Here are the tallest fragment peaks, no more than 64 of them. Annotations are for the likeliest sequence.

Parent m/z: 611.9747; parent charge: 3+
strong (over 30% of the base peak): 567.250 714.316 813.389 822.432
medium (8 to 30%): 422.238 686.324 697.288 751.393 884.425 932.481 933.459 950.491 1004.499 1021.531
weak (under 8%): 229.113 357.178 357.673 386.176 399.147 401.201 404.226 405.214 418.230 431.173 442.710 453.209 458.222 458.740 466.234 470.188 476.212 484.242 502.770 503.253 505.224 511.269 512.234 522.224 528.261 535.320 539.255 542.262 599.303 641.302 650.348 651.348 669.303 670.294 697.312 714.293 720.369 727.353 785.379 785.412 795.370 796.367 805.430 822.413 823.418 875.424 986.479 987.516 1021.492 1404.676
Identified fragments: 422.24: y3 +QFK, 535.32: y4 +L, 650.35: y5 +D, 751.39: y6 +T, 822.43: y7 +A, 950.49: y8 +Q, 1021.53: y9 +A, 511.27: y9++, 453.21: b4, 567.25: b5 +N, 714.32: b6 +F, 813.39: b7 +V, 884.43: b8 +A, 442.71: b8++, 542.26: b10++ +QA, 404.23: y3-H2O, 405.21: y3-NH3, 932.48: y8-H2O, 933.46: y8-NH3, 1004.50: y9-NH3, 697.29: b6-NH3, 795.37: b7-H2O, 796.37: b7-NH3, 641.30: b12-H2O++, 539.26: a5, 686.32: a6, 357.18: int. DLQ, 401.20: int. ATDL, 458.22: int. TDLQ, 476.21: int. DNFV
Rank 1: HSLDNFVAQATDLQFK (prob. 99%)
Chemical formula: C82H124N22O26
Error: -1.9 ppm
Bonds covered: 10 of 15
Species: Saccharomyces cerevisiae
Observed mass: 1832.902 Da
Residues the ladder does not order: H1-D4, Q14-K16

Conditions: Material from Saccharomyces cerevisiae was analysed. Experimental condition: strain: BY4741; material: isolated vacuoles; genotype: vps35 deletion; time: stationary phase. The sample was digested using trypsin. Acquisition was done on timsTOF Pro.